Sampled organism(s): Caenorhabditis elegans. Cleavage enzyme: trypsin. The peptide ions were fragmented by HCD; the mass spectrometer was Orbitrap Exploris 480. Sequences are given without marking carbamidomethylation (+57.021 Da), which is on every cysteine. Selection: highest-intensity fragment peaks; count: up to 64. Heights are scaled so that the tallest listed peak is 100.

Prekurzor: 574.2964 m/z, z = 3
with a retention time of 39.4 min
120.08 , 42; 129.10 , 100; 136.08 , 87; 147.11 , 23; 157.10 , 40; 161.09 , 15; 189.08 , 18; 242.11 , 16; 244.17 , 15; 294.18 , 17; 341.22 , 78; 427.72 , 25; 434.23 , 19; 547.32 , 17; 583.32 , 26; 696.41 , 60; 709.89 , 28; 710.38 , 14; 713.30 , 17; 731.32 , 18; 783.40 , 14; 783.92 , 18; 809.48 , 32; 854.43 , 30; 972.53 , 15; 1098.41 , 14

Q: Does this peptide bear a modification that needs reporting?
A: No.

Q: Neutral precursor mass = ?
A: 1719.867 Da, the result of (m/z minus 1.00728) times 3.

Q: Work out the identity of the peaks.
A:
| m/z | ion |
|---|---|
| 147.11 | y1 |
| 244.17 | y2 |
| 341.22 | y3 |
| 583.32 | y5 |
| 696.41 | y6 |
| 809.48 | y7 |
| 972.53 | y8 |
| 189.08 | b2 |
| 129.10 | y1-H2O |
| 242.11 | b3-H2O |
| 731.32 | b8-H2O |
| 161.09 | a2 |
| 136.08 | immonium Y |

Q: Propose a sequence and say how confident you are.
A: STATSATEYILQNPPK, 99%